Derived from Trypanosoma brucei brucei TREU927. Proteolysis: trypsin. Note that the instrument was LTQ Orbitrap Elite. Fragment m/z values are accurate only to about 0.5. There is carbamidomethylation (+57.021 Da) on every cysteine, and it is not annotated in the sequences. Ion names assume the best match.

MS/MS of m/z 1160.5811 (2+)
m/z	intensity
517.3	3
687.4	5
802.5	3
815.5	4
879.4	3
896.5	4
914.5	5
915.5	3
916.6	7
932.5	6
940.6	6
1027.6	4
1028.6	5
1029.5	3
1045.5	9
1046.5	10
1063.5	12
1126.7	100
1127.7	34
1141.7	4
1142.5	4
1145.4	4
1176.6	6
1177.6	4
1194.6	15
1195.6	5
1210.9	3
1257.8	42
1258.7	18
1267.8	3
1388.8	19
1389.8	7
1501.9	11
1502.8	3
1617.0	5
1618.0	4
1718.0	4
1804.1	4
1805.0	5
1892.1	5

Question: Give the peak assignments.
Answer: 517.3 = y4 | 815.5 = y7 | 916.6 = y8 | 1126.7 = y10 | 1257.8 = y11 | 1388.8 = y12 | 1501.9 = y13 | 1617.0 = y14 | 1718.0 = y15 | 1805.0 = y16 | 1892.1 = y17 | 932.5 = b10 | 1063.5 = b11 | 1194.6 = b12 | 1804.1 = b18 | 914.5 = b10-18 | 1045.5 = b11-18 | 1046.5 = b11-17 | 1176.6 = b12-18 | 1127.7 = y10 M+1 | 1195.6 = b12 M+1 | 1258.7 = y11 M+1 | 1389.8 = y12 M+1 | 1502.8 = y13 M+1 | 1618.0 = y14 M+1

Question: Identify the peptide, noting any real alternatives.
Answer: GNVSASSTDLMMPLTQAVQELK
Estimated confidence: 0.99
Alternatives: -